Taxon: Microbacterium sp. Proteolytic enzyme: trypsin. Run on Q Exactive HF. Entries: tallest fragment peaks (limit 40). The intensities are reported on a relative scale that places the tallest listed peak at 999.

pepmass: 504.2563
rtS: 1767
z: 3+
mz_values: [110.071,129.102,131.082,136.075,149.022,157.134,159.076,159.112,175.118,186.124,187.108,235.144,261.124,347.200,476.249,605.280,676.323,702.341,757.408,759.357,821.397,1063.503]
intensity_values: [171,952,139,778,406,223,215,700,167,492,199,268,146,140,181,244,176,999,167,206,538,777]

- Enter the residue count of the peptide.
  It has 13 residues.

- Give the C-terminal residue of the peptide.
  Arginine (R).

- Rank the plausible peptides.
  1) VYGKPYTPEEATR, very high

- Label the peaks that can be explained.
  immonium Y at 136.075, y1 at 175.118, int GK at 186.124, a2 at 235.144, int PY at 261.124, y3 at 347.200, y4 at 476.249, y5 at 605.280, y6 at 702.341, y9 at 1063.503